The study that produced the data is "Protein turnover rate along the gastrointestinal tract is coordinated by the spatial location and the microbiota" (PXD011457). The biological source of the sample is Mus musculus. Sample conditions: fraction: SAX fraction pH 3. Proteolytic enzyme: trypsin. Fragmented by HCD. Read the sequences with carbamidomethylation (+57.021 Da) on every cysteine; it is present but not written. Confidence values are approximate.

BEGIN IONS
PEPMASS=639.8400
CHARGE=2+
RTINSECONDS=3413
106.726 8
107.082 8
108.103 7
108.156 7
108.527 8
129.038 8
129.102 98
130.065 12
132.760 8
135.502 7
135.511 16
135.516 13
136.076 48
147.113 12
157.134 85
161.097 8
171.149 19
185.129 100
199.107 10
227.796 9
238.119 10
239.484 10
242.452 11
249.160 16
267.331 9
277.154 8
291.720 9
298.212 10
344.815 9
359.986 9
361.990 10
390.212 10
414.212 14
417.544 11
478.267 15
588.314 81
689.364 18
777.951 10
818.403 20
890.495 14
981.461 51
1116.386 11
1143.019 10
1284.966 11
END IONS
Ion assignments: 147.11 -> y1 +K, 390.21 -> y3 +GW, 588.31 -> y5 +PT, 689.36 -> y6 +T, 818.40 -> y7 +E, 981.46 -> y8 +Y, 185.13 -> b2 +IA, 298.21 -> b3 +L, 129.10 -> y1-H2O, 157.13 -> a2, 199.11 -> internal TP, 249.16 -> internal LY-CO, 277.15 -> internal LY, 136.08 -> imm Y
Putative IDs: {"IALYETPTGWK": 0.99}
Modifications: none
Molecular formula: C61H91N13O17
Theoretical neutral mass: 1277.6656 Da
Bonds covered: 7 of 10
Precursor neutral mass: 1277.665 Da